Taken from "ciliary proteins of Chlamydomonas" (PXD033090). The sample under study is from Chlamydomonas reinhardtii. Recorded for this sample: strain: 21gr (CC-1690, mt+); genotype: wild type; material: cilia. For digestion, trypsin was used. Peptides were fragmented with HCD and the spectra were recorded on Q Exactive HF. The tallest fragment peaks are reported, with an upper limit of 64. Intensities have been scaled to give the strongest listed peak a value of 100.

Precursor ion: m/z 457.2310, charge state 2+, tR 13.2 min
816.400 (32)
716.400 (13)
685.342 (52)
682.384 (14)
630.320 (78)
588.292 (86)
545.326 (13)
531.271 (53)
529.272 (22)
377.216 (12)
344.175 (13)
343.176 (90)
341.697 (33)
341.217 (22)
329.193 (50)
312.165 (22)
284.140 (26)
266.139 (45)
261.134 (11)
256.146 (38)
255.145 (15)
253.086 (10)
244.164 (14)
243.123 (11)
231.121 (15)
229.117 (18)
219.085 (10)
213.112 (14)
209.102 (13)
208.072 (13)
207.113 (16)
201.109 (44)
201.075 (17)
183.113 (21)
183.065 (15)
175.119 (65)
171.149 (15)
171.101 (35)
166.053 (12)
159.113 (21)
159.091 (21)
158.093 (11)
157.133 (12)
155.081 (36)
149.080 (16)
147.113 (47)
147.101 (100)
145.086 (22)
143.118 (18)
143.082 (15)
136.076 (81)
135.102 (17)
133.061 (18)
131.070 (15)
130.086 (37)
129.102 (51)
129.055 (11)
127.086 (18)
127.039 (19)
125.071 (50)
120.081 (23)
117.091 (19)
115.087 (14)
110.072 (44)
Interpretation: LDPGPVC[Carbamidomethyl]R, favoured or PWTAEPGR, outside chance
Peak identities, taking the likeliest candidate:
816.400 (32) [none]
716.400 (13) [none]
685.342 (52) [y(6)]
682.384 (14) [none]
630.320 (78) [none]
588.292 (86) [y(5)]
545.326 (13) [none]
531.271 (53) [y(4)]
529.272 (22) [none]
377.216 (12) [none]
344.175 (13) [none]
343.176 (90) [y(6)++]
341.697 (33) [none]
341.217 (22) [none]
329.193 (50) [none]
312.165 (22) [none]
284.140 (26) [none]
266.139 (45) [y(4)++]
261.134 (11) [none]
256.146 (38) [none]
255.145 (15) [none]
253.086 (10) [none]
244.164 (14) [none]
243.123 (11) [none]
231.121 (15) [none]
229.117 (18) [b(2)]
219.085 (10) [none]
213.112 (14) [none]
209.102 (13) [none]
208.072 (13) [none]
207.113 (16) [none]
201.109 (44) [none]
201.075 (17) [none]
183.113 (21) [none]
183.065 (15) [none]
175.119 (65) [y(1)]
171.149 (15) [none]
171.101 (35) [none]
166.053 (12) [none]
159.113 (21) [none]
159.091 (21) [none]
158.093 (11) [y(1)-NH3]
157.133 (12) [none]
155.081 (36) [none]
149.080 (16) [none]
147.113 (47) [none]
147.101 (100) [none]
145.086 (22) [none]
143.118 (18) [none]
143.082 (15) [none]
136.076 (81) [none]
135.102 (17) [none]
133.061 (18) [none]
131.070 (15) [none]
130.086 (37) [none]
129.102 (51) [none]
129.055 (11) [none]
127.086 (18) [none]
127.039 (19) [none]
125.071 (50) [none]
120.081 (23) [none]
117.091 (19) [none]
115.087 (14) [none]
110.072 (44) [none]